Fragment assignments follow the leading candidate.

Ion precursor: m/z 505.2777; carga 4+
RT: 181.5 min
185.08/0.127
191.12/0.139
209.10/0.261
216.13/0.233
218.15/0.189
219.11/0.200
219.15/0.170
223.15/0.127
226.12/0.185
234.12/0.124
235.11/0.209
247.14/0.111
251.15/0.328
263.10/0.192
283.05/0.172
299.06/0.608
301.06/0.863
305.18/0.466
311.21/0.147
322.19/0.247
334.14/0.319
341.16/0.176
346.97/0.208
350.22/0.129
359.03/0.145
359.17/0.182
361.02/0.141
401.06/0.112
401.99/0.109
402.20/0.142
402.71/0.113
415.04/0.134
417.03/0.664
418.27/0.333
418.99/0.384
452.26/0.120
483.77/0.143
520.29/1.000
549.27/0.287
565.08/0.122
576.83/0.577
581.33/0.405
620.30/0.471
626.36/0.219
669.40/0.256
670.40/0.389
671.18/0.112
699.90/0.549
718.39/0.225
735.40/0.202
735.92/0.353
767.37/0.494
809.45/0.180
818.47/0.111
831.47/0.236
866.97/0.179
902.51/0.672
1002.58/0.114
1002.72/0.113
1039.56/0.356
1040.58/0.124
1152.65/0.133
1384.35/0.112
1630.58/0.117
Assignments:
int(FA-CO): 191.12
int(HA): 209.10
b2: 216.13
y2: 218.15
int(FA): 219.11
int(FV-CO): 219.15
int(LH-CO): 223.15
int(DF-CO): 235.11
int(FV): 247.14
int(LH): 251.15
int(DF): 263.10
y3: 305.18
int(LHA): 322.19
int(ADF): 334.14
int(VLH): 350.22
b4: 402.20
y4: 418.27
y9^2: 520.29
b5: 549.27
y10^2: 576.83
y5: 581.33
b6: 620.30
y11^2: 626.36
y12^2: 699.90
y6: 718.39
b7: 767.37
y7: 831.47
y8: 902.51
y9: 1039.56
y10: 1152.65
Candidate: SKADFAFVLHALHYLSAK, near certain
Modified residues: none
Mass error: +1.6 ppm
Share of listed intensity explained: 56%
Source protein: site-specific DNA-methyltransferase (adenine-specific) (hsdM-2, Q8KBA8)
Protein positions: 331-348
Species: Chlorobaculum tepidum
Observed mass: 2017.082 Da

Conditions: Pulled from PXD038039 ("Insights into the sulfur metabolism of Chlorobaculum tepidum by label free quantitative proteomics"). The analysed material came from Chlorobaculum tepidum TLS. Sample details: material: whole cell lysate; time: 20 hours post incubation. The digestion used trypsin. Peptides were fragmented with HCD.